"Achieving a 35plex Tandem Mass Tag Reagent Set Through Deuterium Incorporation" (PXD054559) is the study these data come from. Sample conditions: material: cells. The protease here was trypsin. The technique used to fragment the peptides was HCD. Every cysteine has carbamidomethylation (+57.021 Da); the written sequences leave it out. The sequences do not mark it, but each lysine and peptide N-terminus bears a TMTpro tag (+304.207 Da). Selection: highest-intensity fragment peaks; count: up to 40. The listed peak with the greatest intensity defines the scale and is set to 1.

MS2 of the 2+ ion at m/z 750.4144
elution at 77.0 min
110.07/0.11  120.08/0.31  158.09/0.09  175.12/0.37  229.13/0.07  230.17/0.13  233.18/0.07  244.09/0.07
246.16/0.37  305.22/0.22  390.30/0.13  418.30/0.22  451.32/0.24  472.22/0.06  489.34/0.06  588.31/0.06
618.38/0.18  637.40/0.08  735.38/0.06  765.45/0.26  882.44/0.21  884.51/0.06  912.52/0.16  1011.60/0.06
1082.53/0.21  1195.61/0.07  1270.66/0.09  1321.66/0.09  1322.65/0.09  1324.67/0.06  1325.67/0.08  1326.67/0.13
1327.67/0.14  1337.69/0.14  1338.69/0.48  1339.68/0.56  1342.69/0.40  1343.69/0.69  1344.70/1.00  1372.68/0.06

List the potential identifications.
LAEFFVNEAR
Posterior probability: 99%

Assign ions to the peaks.
120.08 F immonium; 158.09 y1-NH3; 175.12 y1; 229.13 y2-NH3; 246.16 y2; 305.22 tag ion; 390.30 a1; 418.30 b1; 472.22 y4-NH3; 489.34 b2; 588.31 y5; 618.38 b3; 735.38 y6; 765.45 b4; 882.44 y7; 884.51 a5; 912.52 b5; 1082.53 y9